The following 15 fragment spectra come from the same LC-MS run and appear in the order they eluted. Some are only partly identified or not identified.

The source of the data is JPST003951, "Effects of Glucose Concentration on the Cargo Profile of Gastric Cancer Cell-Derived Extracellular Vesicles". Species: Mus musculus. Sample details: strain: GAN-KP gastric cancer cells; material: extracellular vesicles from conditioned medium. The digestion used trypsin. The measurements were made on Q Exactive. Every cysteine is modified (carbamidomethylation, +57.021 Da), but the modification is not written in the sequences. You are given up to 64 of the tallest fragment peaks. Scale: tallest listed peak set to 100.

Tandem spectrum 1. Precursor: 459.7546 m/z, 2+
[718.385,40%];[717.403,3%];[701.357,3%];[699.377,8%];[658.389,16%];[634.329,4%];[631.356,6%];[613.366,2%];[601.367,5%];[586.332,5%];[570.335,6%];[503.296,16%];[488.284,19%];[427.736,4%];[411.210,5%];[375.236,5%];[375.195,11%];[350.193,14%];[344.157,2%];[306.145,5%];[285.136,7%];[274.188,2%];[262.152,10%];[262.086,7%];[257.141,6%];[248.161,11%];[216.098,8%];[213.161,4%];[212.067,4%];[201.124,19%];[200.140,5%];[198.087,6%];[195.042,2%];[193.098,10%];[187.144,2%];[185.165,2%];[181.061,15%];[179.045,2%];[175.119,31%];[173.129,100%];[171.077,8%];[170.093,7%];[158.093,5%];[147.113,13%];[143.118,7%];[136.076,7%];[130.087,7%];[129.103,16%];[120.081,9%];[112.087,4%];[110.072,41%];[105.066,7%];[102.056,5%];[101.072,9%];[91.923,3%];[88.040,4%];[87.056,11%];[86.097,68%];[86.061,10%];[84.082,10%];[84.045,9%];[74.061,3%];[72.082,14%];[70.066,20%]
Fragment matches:
  175.12 y1
  262.15 y2
  375.24 y3
  503.30 y4
  631.36 y5
  718.39 y6
  201.12 b2
  158.09 y1-NH3
  701.36 y6-NH3
  173.13 a2
  198.09 internal SQ-H2O
  216.10 internal SQ
  344.16 internal SQQ
  84.05 immonium Q-NH3
  86.10 immonium L/I
  101.07 immonium Q
  112.09 immonium R-NH3
Ranking:
  SLSQQLSR: near certain

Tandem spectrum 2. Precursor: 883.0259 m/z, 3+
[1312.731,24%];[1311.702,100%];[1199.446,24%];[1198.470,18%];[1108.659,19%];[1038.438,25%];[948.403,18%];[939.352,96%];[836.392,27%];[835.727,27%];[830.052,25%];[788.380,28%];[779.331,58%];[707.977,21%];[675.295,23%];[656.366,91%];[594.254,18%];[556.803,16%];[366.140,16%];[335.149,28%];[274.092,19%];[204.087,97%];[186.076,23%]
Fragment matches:
  335.15 y2
  594.25 y4
  779.33 y6
  939.35 y7
  1038.44 y8
  1198.47 y9
  675.30 b6
  788.38 b7
  948.40 b8
Ranking:
  KENSSEICSNNGECVCGQCVCR: very likely

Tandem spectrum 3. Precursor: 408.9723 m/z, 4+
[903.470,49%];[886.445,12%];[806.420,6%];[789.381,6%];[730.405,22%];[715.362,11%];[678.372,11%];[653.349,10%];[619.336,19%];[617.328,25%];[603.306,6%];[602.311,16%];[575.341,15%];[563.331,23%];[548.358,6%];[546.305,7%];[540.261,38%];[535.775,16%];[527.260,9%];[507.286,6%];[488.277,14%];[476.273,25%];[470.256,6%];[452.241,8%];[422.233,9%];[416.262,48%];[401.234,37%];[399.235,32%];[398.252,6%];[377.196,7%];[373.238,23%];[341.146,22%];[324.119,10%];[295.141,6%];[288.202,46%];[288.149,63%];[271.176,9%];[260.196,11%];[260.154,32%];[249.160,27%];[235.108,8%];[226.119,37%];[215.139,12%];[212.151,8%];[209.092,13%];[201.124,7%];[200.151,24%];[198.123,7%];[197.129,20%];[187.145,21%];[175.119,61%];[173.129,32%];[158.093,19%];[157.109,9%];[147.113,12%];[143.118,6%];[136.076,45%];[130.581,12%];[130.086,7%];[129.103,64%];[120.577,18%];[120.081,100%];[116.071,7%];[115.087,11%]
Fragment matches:
  175.12 y1
  288.20 y2
  416.26 y3
  563.33 y4
  806.42 y6
  903.47 y7
  452.24 y7^2
  288.15 b2
  401.23 b3
  201.12 b3^2
  602.31 b5
  730.41 b6
  535.78 b9^2
  157.11 y1-H2O
  158.09 y1-NH3
  271.18 y2-NH3
  398.25 y3-H2O
  399.24 y3-NH3
  546.31 y4-NH3
  886.45 y7-NH3
  507.29 y8-H2O^2
  470.26 b4-H2O
  527.26 b9-NH3^2
  260.15 a2
  373.24 a3
  198.12 internal PQ-CO
  226.12 internal PQ
  341.15 internal PQD
  120.08 immonium F
Ranking:
  RMLSNKPQDFQIR: near certain

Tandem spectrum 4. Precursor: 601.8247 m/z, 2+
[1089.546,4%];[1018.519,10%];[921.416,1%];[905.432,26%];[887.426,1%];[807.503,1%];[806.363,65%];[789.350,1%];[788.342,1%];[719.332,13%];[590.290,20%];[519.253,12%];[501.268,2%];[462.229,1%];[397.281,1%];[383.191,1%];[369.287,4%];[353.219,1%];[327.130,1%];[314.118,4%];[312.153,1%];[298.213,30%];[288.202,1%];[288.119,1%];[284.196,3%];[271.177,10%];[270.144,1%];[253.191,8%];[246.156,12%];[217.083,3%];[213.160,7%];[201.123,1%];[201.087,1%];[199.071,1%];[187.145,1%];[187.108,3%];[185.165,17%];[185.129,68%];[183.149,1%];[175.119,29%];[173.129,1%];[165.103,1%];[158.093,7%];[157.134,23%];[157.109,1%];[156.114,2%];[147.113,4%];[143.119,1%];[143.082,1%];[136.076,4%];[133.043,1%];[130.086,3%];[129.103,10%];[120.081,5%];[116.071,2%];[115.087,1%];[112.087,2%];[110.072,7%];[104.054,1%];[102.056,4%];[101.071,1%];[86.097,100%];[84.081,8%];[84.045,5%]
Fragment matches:
  175.12 y1
  246.16 y2
  462.23 y4
  519.25 y5
  590.29 y6
  719.33 y7
  806.36 y8
  905.43 y9
  1018.52 y10
  1089.55 y11
  185.13 b2
  298.21 b3
  397.28 b4
  157.11 y1-H2O
  158.09 y1-NH3
  887.43 y9-H2O
  157.13 a2
  369.29 a4
  185.17 internal LV-CO
  187.11 internal VS
  199.07 internal SE-H2O
  201.09 internal EA
  213.16 internal LV
  217.08 internal SE
  284.20 internal ALV
  288.12 internal SEA
  84.05 immonium E-H2O
  86.10 immonium L/I
  102.06 immonium E
  112.09 immonium R-NH3
Ranking:
  IALVSEAGSEAR: near certain

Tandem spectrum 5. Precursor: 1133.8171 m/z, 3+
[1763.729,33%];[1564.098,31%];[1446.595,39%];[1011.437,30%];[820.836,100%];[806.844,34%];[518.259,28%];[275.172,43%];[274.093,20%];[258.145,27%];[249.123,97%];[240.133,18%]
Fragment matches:
  275.17 y2
  518.26 y4
  1011.44 y8
  249.12 b2
  1446.60 b12
  820.84 b14^2
  258.15 y2-NH3
Ranking:
  TFYSCTTEGRQDGHLWCSTTSNYEQDQK: toss-up

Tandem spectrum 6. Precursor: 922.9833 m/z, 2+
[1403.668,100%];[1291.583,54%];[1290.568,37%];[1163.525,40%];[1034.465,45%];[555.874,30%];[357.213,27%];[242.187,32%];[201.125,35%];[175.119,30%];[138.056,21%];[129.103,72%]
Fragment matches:
  175.12 y1
  1034.47 y8
  1290.57 y10
  1403.67 y11
  242.19 b2
  201.13 internal TV
  1291.58 y10 13C
Ranking:
  LKTVIQQCNDDEILR: very likely

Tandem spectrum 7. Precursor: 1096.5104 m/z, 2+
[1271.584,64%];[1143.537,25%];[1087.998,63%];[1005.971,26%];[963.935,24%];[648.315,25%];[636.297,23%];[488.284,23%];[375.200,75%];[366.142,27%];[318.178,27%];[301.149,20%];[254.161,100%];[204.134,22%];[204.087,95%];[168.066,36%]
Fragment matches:
  204.13 y2
  318.18 y3
  375.20 y4
  488.28 y5
  648.32 y6
  254.16 b2
  1271.58 b11
  636.30 b11^2
  301.15 y3-NH3
  1088.00 precursor-NH3^2
Ranking:
  RPHETGGYMLECLCLGNGK: very likely

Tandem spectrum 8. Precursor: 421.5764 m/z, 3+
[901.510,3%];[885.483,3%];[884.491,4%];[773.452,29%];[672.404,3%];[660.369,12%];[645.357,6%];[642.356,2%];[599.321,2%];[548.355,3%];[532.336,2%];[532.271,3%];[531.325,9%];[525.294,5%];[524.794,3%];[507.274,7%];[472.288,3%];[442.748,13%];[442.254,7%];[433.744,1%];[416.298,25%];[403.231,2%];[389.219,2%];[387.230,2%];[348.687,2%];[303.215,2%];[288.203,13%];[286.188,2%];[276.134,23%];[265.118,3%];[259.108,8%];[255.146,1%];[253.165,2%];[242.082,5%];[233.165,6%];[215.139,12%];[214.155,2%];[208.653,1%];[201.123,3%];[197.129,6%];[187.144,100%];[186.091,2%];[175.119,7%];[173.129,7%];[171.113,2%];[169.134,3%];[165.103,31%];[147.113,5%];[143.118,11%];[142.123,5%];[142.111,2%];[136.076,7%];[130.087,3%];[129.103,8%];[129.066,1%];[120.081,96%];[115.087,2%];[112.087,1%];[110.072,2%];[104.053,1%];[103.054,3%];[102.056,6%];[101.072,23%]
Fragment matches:
  147.11 y1
  303.22 y2
  416.30 y3
  208.65 y3^2
  531.33 y4
  660.37 y5
  773.45 y6
  387.23 y6^2
  901.51 y7
  524.79 y8^2
  215.14 b2
  129.10 y1-H2O
  130.09 y1-NH3
  286.19 y2-NH3
  642.36 y5-H2O
  884.49 y7-NH3
  442.25 y7-H2O^2
  442.75 y7-NH3^2
  197.13 b2-H2O
  187.14 a2
  276.13 internal FQ
  389.22 internal LFQ
  101.07 immonium Q
  102.06 immonium E
  112.09 immonium R-NH3
  120.08 immonium F
Ranking:
  TLFQLEDLRK: near certain

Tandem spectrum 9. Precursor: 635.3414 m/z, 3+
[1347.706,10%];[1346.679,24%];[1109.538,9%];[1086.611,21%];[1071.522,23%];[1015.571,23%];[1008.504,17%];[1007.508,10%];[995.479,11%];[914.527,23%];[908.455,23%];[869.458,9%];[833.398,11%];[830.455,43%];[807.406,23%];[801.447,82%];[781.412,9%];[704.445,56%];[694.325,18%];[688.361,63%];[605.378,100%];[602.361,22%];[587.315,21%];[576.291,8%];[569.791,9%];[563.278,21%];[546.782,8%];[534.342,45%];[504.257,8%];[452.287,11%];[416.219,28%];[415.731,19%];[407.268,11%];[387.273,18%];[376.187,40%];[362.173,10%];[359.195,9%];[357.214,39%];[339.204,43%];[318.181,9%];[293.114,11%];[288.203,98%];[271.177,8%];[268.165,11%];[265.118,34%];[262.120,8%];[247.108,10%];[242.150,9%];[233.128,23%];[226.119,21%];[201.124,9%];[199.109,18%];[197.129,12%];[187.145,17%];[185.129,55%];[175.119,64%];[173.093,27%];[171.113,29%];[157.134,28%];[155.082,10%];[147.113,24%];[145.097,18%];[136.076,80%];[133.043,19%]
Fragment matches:
  175.12 y1
  288.20 y2
  387.27 y3
  534.34 y4
  605.38 y5
  704.45 y6
  1346.68 y12
  173.09 b2
  869.46 b9
  271.18 y2-NH3
  155.08 b2-H2O
  145.10 a2
  318.18 internal VAF
  359.20 internal TSGL
  133.04 immonium C(cam)
Ranking:
  ATSGLKPVDNGCVAFVLR: near certain

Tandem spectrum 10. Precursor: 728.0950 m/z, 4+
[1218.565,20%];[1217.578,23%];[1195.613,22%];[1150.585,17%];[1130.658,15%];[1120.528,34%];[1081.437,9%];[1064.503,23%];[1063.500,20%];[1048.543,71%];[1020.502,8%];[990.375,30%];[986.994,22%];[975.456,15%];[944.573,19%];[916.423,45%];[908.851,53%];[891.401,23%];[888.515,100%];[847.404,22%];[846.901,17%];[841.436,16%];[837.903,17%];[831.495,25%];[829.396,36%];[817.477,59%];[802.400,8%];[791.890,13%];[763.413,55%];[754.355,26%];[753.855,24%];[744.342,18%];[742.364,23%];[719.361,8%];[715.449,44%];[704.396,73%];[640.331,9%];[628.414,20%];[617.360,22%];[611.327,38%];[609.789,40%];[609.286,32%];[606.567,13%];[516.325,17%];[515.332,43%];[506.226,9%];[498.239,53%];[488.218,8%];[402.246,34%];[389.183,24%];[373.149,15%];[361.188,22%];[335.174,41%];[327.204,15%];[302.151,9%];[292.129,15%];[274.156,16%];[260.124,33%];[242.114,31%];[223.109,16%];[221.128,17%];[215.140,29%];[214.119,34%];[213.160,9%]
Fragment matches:
  335.17 y3
  498.24 y4
  611.33 y5
  742.36 y6
  829.40 y7
  916.42 y8
  1063.50 y9
  1120.53 y10
  1217.58 y11
  609.29 y11^2
  215.14 b2
  744.34 b6
  891.40 b7
  846.90 b15^2
  753.86 b13-H2O^2
  754.36 b13-NH3^2
  837.90 b15-H2O^2
  292.13 internal GFS
  302.15 internal PGF
  389.18 internal PGFS
  506.23 internal PSYGT
  609.79 y11^2 13C
  847.40 b15^2 13C
  1064.50 y9 13C
Ranking:
  TIYNHDFKPSYGTPAPGFSSMLYGMK: very likely

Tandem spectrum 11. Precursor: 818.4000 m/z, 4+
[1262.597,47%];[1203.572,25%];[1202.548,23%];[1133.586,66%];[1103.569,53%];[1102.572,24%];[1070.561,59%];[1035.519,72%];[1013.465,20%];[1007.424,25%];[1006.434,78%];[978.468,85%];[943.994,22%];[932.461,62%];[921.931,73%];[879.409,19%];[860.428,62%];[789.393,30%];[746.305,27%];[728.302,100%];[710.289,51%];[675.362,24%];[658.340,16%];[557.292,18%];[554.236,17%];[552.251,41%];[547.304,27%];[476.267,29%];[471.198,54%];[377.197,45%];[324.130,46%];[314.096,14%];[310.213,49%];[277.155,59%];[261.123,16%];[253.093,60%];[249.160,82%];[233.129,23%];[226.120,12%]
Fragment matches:
  377.20 y3
  476.27 y4
  547.30 y5
  675.36 y6
  932.46 y8
  1102.57 y10
  1262.60 y11
  921.93 y16^2
  978.47 y17^2
  253.09 b2
  324.13 b3
  471.20 b4
  746.31 b7
  1006.43 b9
  552.25 b10^2
  1202.55 b11
  658.34 y6-NH3
  554.24 b5-H2O
  728.30 b7-H2O
  233.13 internal PY-CO
  261.12 internal PY
  310.21 internal PVI
Ranking:
  DHAFTSSPYPVILSLENHCGLEQQAVMAR: near certain

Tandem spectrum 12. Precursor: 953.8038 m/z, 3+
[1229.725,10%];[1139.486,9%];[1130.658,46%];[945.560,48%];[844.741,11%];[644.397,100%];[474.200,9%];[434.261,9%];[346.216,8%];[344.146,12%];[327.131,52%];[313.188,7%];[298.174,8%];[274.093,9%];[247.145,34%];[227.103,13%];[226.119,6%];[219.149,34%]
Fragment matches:
  434.26 y4
  644.40 y6
  945.56 y9
  1130.66 y11
  1229.73 y12
  247.15 b2
  346.22 b3
  1139.49 b10-H2O
  219.15 a2
  298.17 internal PLS
  327.13 internal PND
  344.15 internal VED
  474.20 internal PNDF
Ranking:
  FVVEDYDTTSPNDFVGQSTLPLSSLK: very likely

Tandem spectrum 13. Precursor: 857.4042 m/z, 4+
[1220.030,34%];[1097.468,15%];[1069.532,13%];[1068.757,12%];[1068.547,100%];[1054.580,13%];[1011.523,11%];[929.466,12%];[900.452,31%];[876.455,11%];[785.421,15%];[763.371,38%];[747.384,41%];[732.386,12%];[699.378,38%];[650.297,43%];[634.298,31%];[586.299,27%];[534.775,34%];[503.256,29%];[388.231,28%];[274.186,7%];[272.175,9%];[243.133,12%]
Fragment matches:
  274.19 y2
  388.23 y3
  503.26 y4
  650.30 y5
  763.37 y6
  876.46 y7
  699.38 y6-CH4SO
  1054.58 y9-CH4SO
Ranking:
  SQSSVFHGFFSMPETHCQTLELLLM(+15.99)DNVR: toss-up

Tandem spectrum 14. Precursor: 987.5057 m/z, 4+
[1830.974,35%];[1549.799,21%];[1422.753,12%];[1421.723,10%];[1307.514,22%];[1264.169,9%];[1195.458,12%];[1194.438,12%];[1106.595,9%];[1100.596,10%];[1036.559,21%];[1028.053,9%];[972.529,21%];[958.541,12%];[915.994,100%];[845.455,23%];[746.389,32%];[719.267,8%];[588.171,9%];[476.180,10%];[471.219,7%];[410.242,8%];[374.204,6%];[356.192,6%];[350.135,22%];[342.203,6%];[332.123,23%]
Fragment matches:
  746.39 y6
  845.46 y7
  958.54 y8
  1421.72 y12
  1549.80 y13
  1830.97 y16
  915.99 y16^2
  972.53 y17^2
  1036.56 y18^2
  1100.60 y19^2
  1264.17 y22^2
  719.27 b7
  1194.44 b11
  1307.51 b12
  1028.05 y18-NH3^2
  588.17 b6-H2O
  342.20 internal DLI
  356.19 internal VQQ
  471.22 internal DVQQ
  476.18 internal CISD
Ranking:
  ECGSDGICISDLILDVQQLPAIQTQSFIVSNQNKR: very likely

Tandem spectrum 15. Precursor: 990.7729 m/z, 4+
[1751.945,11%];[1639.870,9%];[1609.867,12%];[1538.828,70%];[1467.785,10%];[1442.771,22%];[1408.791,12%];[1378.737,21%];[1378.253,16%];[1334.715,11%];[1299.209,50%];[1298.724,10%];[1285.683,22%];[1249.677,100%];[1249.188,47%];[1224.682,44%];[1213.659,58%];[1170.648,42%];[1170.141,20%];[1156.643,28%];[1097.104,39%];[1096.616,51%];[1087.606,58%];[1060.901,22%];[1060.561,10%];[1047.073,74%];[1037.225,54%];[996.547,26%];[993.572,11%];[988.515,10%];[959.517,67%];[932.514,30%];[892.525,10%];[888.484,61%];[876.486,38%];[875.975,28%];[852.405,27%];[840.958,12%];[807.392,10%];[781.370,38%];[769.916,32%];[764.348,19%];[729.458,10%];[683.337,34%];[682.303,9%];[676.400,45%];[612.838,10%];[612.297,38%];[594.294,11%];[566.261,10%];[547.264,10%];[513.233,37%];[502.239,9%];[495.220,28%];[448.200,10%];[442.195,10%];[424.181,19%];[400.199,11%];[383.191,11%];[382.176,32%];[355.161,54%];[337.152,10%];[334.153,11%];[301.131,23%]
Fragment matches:
  676.40 y6
  888.48 y8
  959.52 y9
  1087.61 y10
  1224.68 y11
  612.84 y11^2
  1408.79 y13
  875.98 y17^2
  932.51 y18^2
  996.55 y19^2
  1047.07 y20^2
  1096.62 y21^2
  1170.14 y22^2
  1213.66 y23^2
  1249.19 y24^2
  1298.72 y25^2
  1060.56 y32^3
  1639.87 y33^2
  382.18 b3
  682.30 b5
  781.37 b6
  852.41 b7
  764.35 b6-NH3
  301.13 internal WN
  334.15 internal FW
  355.16 internal PGAE
  383.19 internal APDV
  400.20 internal WNV
  442.20 internal PGAES
  448.20 internal FWN
  513.23 internal PGAESA
  547.26 internal FWNV
  1060.90 y32^3 13C
  1170.65 y22^2 13C
Ranking:
  SFFWNVAPGAESAVASFVTQLAAAEALHKAPDVTTLSR: very likely